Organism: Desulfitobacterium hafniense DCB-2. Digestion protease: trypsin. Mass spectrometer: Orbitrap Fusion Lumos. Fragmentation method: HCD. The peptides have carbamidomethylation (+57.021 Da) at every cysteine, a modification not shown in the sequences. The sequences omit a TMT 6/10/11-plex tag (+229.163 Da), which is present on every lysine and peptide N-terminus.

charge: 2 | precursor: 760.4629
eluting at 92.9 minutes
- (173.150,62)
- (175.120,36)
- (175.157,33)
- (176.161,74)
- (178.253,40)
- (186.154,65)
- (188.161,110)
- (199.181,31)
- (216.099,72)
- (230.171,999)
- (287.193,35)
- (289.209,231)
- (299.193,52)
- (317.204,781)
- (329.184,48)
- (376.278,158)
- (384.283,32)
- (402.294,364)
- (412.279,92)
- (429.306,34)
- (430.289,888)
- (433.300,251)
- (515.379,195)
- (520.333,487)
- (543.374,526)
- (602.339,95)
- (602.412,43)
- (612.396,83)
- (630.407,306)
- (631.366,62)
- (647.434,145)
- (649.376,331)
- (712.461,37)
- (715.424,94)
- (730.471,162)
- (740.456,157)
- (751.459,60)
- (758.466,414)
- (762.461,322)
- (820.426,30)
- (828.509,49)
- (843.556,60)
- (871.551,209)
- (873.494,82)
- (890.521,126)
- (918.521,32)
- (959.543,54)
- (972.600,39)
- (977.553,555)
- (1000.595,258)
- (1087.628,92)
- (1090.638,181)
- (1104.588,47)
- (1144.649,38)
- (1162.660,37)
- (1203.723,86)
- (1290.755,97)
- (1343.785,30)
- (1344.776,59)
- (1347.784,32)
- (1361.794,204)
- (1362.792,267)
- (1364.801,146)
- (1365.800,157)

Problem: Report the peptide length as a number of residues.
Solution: Residue count: 10.

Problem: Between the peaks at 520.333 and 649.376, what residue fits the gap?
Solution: The observed gap, 129.043, agrees with the residue mass of glutamate (E), 129.043.

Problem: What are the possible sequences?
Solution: SLISQLESGK, 99%

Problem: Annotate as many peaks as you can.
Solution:
m/z 216.099: int. SQ
m/z 230.171: intact tag
m/z 289.209: a1
m/z 317.204: b1
m/z 329.184: int. ISQ
m/z 376.278: y1
m/z 402.294: a2
m/z 412.279: b2-H2O
m/z 430.289: b2
m/z 433.300: y2
m/z 515.379: a3
m/z 520.333: y3
m/z 543.374: b3
m/z 602.412: a4
m/z 612.396: b4-H2O
m/z 630.407: b4
m/z 631.366: y4-H2O
m/z 649.376: y4
m/z 730.471: a5
m/z 740.456: b5-H2O
m/z 751.459: parent-H2O^2+
m/z 758.466: b5
m/z 762.461: y5
m/z 843.556: a6
m/z 871.551: b6
m/z 873.494: y6-NH3
m/z 890.521: y6
m/z 959.543: y7-H2O
m/z 972.600: a7
m/z 977.553: y7
m/z 1000.595: b7
m/z 1087.628: b8
m/z 1090.638: y8
m/z 1144.649: b9
m/z 1203.723: y9
Probably mixed in: SVGELLQNQFR/2 at m/z 760.43, with y1 175.120, b4 602.339, b5 715.424, b6 828.509, y7 918.521, y9 1104.588